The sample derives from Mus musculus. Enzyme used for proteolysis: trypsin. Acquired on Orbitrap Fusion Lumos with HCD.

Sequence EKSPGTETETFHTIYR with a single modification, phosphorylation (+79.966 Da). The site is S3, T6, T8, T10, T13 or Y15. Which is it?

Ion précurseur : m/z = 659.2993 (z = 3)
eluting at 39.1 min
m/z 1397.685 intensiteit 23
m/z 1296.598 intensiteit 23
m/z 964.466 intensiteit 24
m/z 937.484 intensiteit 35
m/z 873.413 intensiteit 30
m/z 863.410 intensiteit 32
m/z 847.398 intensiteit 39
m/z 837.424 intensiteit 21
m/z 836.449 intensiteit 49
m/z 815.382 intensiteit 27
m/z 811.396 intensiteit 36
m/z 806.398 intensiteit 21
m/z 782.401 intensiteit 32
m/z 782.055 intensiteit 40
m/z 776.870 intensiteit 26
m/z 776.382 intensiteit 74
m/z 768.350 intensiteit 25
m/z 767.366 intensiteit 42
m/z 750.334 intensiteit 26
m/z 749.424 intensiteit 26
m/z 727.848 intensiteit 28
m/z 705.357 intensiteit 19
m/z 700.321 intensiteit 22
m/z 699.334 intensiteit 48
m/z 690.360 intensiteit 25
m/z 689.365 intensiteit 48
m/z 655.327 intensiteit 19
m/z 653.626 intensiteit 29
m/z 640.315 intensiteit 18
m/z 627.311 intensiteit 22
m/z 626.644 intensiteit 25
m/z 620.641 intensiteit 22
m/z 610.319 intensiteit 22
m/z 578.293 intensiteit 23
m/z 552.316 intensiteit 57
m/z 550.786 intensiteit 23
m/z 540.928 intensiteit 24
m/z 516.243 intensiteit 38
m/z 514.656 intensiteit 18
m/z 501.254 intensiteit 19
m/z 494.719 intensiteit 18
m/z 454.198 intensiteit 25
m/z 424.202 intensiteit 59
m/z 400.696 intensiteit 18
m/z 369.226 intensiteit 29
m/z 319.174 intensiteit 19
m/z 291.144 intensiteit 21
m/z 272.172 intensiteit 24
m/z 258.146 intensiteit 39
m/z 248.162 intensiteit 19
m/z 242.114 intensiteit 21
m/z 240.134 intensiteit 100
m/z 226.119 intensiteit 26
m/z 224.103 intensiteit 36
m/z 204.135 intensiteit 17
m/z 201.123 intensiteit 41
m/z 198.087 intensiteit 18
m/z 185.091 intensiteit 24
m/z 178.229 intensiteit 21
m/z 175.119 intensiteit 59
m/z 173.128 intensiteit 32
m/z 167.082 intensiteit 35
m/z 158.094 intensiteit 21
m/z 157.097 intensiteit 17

y11 2+ at 699.334, y12 2+ at 727.848 and y13 2+ at 776.382 can be explained by S3 but not by T6. When tested against y11 2+ at 699.334, y12 2+ at 727.848 and y13 2+ at 776.382, the placement at S3 holds and the placement at T8 does not. What is seen for y11 2+ at 699.334, y13 2+ at 776.382 and y7 at 937.484 fits S3 and does not fit T10. Modified at S3: EKS[+79.9663]PGTETETFHTIYR.

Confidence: high
Matched peaks:
| m/z | ion |
|---|---|
| 175.119 | y1 |
| 552.316 | y4 |
| 689.365 | y5 |
| 836.449 | y6 |
| 937.484 | y7 |
| 1296.598 | y10 |
| 1397.685 | y11 |
| 699.334 | y11 2+ |
| 727.848 | y12 2+ |
| 776.382 | y13 2+ |
| 258.146 | b2 |
| 158.094 | y1-NH3 |
| 767.366 | y13-H2O 2+ |
| 240.134 | b2-H2O |
| 626.644 | precursor-H3PO4 3+ |
| 653.626 | precursor-NH3 3+ |